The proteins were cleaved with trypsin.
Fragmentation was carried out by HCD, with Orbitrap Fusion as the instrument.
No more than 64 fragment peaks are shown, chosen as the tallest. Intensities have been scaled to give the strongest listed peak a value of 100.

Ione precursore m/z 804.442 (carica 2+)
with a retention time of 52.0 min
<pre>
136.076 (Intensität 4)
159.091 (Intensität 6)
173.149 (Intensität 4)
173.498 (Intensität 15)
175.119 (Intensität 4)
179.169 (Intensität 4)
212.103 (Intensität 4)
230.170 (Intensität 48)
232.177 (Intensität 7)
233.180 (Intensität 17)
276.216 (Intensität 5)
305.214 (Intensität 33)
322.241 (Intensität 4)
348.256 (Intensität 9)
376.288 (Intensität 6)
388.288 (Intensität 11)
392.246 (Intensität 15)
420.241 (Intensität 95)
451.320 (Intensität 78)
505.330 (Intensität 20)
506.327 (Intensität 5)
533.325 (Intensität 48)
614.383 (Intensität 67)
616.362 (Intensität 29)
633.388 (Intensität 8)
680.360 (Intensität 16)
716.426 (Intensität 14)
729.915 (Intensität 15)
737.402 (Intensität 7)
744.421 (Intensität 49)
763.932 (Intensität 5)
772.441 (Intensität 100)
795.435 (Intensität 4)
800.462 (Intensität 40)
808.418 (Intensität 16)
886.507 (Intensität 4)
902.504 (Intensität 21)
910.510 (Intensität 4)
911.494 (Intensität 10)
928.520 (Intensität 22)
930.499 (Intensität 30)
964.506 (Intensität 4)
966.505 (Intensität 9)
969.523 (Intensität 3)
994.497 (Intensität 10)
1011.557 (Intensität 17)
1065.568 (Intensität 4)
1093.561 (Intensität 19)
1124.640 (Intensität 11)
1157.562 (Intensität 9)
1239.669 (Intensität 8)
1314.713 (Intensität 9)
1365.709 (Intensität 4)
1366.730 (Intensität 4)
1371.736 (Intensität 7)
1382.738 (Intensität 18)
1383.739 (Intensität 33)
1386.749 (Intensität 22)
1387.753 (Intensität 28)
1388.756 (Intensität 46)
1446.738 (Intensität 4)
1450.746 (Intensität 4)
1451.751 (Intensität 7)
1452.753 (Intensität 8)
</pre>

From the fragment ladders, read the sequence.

The precursor ion (m/z 804.442, charge 2+) has a neutral mass of 1606.869 Da.

From a start of water plus a proton (19.018), the y ions read from the C-terminal end:
y1 451.320: +432.302 = K(+304.21)
y2 614.383: +163.063 = Y
y3 800.462: +186.079 = W
y4 928.520: +128.058 = Q
The gap from the last y ion to the whole peptide (MH+) is 679.36, which corresponds to a gap that this step does not resolve

The b series goes from the N-terminus, and its starting value is a proton (1.007):
b1 420.241: +419.234 = D with the terminal +304.21
b2 533.325: +113.084 = L/I
b3 680.360: +147.035 = M(+15.99)
b4 808.418: +128.058 = Q
b5 994.497: +186.079 = W
b6 1157.562: +163.065 = Y
The gap from the last b ion to the whole peptide (MH+, less water) is 432.30, which corresponds to K(+304.21)

The peptide comes out as [TMTpro]-DLM[Oxidation]QWYK[TMTpro], calculated mass 1606.867 Da. These steps cannot tell L from I.

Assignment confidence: 0.99
Annotated peaks: 136.076 [imm. Y] | 159.091 [imm. W] | 305.214 [intact tag] | 392.246 [a(1)] | 420.241 [b(1)] | 451.320 [y(1)] | 505.330 [a(2)] | 533.325 [b(2)] | 614.383 [y(2)] | 616.362 [b(3)-CH4SO] | 680.360 [b(3)] | 744.421 [b(4)-CH4SO] | 772.441 [precursor-CH4SO++] | 795.435 [precursor-H2O++] | 800.462 [y(3)] | 808.418 [b(4)] | 910.510 [y(4)-H2O] | 911.494 [y(4)-NH3] | 928.520 [y(4)] | 930.499 [b(5)-CH4SO] | 966.505 [a(5)] | 994.497 [b(5)] | 1011.557 [y(5)-CH4SO] | 1093.561 [b(6)-CH4SO] | 1124.640 [y(6)-CH4SO] | 1157.562 [b(6)]